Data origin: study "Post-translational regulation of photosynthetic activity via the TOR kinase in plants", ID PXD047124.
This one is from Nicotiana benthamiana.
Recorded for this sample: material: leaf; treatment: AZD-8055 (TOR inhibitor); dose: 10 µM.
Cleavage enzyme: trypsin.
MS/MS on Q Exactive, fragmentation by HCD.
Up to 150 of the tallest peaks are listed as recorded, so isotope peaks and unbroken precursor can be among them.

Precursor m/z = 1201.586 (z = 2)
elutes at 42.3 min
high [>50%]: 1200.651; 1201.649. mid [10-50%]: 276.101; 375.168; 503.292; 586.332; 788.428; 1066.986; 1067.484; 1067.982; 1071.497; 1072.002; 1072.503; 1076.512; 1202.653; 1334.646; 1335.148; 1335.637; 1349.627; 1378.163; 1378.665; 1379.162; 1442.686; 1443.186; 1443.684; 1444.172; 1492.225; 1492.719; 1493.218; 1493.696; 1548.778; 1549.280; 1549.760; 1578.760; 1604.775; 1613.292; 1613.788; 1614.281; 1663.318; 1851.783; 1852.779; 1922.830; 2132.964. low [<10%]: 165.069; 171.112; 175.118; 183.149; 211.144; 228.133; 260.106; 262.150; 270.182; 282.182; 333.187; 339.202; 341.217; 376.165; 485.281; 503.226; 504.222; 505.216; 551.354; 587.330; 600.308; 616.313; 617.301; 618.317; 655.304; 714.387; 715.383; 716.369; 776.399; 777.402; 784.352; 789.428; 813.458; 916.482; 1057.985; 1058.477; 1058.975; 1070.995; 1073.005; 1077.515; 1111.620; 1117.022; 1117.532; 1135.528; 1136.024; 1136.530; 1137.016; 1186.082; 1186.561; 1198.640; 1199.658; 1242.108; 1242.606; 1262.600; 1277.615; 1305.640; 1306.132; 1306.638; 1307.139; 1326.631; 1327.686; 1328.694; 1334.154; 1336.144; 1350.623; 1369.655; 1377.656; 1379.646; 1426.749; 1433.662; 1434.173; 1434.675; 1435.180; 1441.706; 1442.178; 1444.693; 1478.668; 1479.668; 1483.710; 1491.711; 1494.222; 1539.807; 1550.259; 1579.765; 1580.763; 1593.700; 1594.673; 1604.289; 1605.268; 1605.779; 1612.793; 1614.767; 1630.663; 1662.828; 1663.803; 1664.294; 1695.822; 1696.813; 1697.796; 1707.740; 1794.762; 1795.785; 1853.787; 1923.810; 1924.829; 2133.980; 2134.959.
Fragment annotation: b2 = 171.112, y1 = 175.118, y2 = 262.150, b3 = 270.182, int(PLA) = 282.182, y3 = 333.187, int(PLAG) = 339.202, y5-H2O = 485.281, y5 = 503.292, b6 = 551.354, y6-H2O = 600.308, y6 = 618.317, y7-NH3 = 714.387, y8 = 788.428, y8 13C = 789.428, y9 = 916.482, y20-H2O++ = 1057.985, y20-NH3++ = 1058.477, y20-NH3++ 13C = 1058.975, y20++ = 1066.986, y20++ 13C = 1067.484, y20++ 13C2 = 1067.982, y10 = 1076.512, y10 13C = 1077.515, y11 = 1262.600, b13 = 1326.631, y12 = 1349.627, y12 13C = 1350.623, y13 = 1478.668, y13 13C = 1479.668, y14 = 1593.700, y15 = 1707.740, y16 = 1794.762, y17 = 1851.783, y17 13C = 1852.779, y17 13C2 = 1853.787, y18 = 1922.830, y20 = 2132.964, y20 13C = 2133.980
Top hit: GLVPLAGSNDESWC[Carbamidomethyl]QGLDGLASR
ID confidence: 90%
Alternatives: n/a
Formula: C101H160N30O36S | Bonds covered: 18 of 22 | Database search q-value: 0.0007 | Precursor neutral mass: 2401.157 Da | Order not shown by the fragments: G1-L2, P4-L5, G16-L17, G19-L20